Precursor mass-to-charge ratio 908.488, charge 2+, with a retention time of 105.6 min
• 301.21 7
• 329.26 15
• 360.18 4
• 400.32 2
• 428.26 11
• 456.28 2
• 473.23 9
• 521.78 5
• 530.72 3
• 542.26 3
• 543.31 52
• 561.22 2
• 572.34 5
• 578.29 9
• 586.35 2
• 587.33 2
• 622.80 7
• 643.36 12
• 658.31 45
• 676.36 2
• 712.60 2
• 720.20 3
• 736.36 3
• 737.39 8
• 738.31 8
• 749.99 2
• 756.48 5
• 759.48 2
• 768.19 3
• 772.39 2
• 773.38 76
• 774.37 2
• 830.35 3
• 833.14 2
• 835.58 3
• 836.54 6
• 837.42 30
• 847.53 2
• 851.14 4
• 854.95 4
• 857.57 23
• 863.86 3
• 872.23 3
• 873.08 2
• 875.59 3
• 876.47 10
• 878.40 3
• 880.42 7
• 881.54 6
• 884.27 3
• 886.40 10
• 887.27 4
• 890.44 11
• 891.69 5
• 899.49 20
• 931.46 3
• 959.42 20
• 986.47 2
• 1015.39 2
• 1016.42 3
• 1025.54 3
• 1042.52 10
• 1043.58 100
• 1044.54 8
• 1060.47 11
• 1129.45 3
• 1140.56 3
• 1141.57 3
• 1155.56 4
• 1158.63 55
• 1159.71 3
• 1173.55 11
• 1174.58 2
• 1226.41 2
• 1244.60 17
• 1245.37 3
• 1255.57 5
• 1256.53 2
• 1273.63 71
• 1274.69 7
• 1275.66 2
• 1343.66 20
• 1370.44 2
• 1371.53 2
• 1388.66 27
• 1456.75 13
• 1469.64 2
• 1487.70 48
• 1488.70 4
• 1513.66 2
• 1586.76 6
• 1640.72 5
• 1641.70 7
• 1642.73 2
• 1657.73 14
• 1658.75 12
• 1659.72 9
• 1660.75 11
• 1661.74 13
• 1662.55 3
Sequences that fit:
1. [TMT6plex]-VVDDDGETIAVLGAGR, 0.99
Modified residues: a TMT 6/10/11-plex tag on the N-terminus
Molecular formula: C74[13C]4H131N20[15N]O28
Calculated monoisotopic mass: 1814.9577 Da
Matched intensity: 73%
Bonds covered: 14 of 15
From protein: Chromodomain-helicase-DNA-binding protein 6 (CHD6, Q8TD26)
Protein positions: 255-270
Protein's organism: Homo sapiens
Observed mass: 1814.961 Da
What each peak is:
301.21  a1
329.26  b1
360.18  y4
400.32  a2
428.26  b2
456.28  y5-NH3
473.23  y5
543.31  b3
572.34  y6
643.36  y7
658.31  b4
756.48  y8
773.38  b5
774.37  b5 13C
830.35  b6
857.57  y9
899.49  parent-H2O++
931.46  a7
959.42  b7
1025.54  y11-H2O
1042.52  b8-H2O
1043.58  y11
1044.54  y11 13C
1060.47  b8
1140.56  y12-H2O
1141.57  y12-NH3
1155.56  b9-H2O
1158.63  y12
1159.71  y12 13C
1173.55  b9
1174.58  b9 13C
1244.60  b10
1255.57  y13-H2O
1273.63  y13
1274.69  y13 13C
1343.66  b11
1371.53  y14-NH3
1388.66  y14
1456.75  b12
1469.64  y15-H2O
1487.70  y15
1488.70  y15 13C
1513.66  b13
1641.70  b15
1642.73  b15 13C

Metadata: Organism of origin: Homo sapiens. Recorded for this sample: run type: fraction series; strain: Jurkat; material: cells; health: T-cell acute lymphoblastic leukemia cell line; time: 4 hours; tmt channels: vehicle (DMSO) x3, ALV1 1 µM, ALV2 1 µM; fraction: 1. Enzymatic digestion was performed using trypsin. Setup: Orbitrap Fusion Lumos, CID. Fragment m/z values are accurate only to about 0.5.